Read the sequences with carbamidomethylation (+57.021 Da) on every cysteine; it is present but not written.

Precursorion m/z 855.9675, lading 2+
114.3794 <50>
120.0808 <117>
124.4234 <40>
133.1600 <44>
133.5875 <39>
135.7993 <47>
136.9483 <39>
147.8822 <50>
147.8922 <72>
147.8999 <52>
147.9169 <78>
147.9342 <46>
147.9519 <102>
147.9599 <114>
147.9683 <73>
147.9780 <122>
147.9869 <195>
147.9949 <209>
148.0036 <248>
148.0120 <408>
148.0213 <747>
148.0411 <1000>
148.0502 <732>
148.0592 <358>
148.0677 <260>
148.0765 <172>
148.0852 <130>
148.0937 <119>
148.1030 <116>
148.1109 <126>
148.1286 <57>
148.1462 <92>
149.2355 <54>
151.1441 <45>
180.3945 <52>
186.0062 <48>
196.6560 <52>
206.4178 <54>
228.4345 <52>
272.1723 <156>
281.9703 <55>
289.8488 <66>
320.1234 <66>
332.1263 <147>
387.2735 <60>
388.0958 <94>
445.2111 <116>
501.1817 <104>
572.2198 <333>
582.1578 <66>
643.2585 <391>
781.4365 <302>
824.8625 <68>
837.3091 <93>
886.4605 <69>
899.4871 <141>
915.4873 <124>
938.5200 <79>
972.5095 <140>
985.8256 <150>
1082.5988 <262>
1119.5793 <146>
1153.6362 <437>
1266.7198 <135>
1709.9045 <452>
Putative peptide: EMALLATSLPEGIMVK[+8.0142] - 55%; something unlisted - 45%
Precursor neutral mass: 1709.920 Da
What each peak is:
332.13,b3
445.21,b4
781.44,y7
1082.60,y10
1153.64,y11
1266.72,y12

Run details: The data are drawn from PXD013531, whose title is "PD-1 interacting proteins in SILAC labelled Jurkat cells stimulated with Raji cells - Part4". organism=Homo sapiens. Conditions of this sample: strain: Jurkat T cells with heavy-labelled Raji B cells; material: PD-1-OST affinity-purified complexes from cell lysate; extract: Strep-Tactin affinity purification. Digestion protease: trypsin. Which instrument? Orbitrap Fusion Lumos. Peaks come from MaxQuant's processed lists, in which most multiply charged fragments are given as 1+.